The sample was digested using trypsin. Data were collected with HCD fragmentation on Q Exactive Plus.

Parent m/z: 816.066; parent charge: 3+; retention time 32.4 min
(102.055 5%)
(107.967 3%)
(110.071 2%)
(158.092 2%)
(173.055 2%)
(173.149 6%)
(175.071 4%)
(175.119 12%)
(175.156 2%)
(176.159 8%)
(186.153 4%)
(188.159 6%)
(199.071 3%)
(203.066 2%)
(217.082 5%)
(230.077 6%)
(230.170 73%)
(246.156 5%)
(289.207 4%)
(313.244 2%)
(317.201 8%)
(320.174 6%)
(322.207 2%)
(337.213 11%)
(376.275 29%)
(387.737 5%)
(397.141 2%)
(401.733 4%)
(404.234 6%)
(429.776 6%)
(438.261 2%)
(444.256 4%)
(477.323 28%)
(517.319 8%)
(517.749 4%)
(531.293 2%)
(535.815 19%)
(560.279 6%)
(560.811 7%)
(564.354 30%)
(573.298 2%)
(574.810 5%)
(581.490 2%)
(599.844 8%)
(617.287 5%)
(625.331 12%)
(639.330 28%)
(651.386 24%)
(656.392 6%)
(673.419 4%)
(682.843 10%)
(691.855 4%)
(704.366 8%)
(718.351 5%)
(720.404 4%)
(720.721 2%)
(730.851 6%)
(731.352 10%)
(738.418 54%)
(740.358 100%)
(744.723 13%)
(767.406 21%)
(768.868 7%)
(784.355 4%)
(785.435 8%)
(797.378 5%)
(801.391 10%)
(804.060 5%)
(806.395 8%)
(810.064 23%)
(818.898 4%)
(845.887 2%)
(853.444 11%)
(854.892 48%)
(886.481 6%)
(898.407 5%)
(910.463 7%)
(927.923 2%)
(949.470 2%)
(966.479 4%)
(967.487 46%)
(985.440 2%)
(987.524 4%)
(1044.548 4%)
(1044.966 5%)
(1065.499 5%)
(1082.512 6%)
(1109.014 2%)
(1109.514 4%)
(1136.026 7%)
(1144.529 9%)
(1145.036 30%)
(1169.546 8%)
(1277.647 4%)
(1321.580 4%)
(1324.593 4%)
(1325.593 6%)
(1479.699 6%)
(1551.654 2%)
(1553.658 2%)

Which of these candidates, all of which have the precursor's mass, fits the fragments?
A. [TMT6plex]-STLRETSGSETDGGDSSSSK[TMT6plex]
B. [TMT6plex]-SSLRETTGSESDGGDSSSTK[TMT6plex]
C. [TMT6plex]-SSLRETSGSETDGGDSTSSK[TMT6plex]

Answer: B

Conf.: very high, 99%
Labelled peaks: y1+ +K[TMT6plex] = 376.275, y2+ +T = 477.323, y3+ +S = 564.354, y4+ +S = 651.386, y5+ +S = 738.418, y6+ +D = 853.444, y7+ +G = 910.463, y8+ +G = 967.487, y9+ +D = 1082.512, y10+ +S = 1169.546, y19++ = 1065.499, b1+ +[TMT6plex]-S = 317.201, b2+ +S = 404.234, b3+ +L = 517.319, b4+ +R = 673.419, b4++ = 337.213, b5++ +E = 401.733, b8++ +TTG = 531.293, b9++ +S = 574.810, b10+ +E = 1277.647, b10++ = 639.330, b11++ +S = 682.843, b12+ +D = 1479.699, b12++ = 740.358, b13++ +G = 768.868, b14++ +G = 797.378, b15++ +D = 854.892, b16++ +S = 898.407, b18++ +SS = 985.440, y5-H2O+ = 720.404, y8-H2O+ = 949.470, b4-NH3+ = 656.392, b5-NH3+ = 785.435, b6-NH3+ = 886.481, b7-NH3+ = 987.524, b8-NH3+ = 1044.548, b12-H2O++ = 731.352, b15-H2O++ = 845.887, a1+ = 289.207, parent-H2O+++ = 810.064, int(DG) = 173.055, int(SS) = 175.071, int(SE-H2O) = 199.071, int(SD) = 203.066, int(SE) = 217.082, int(DGG) = 230.077, immonium E = 102.055, tag ion = 230.170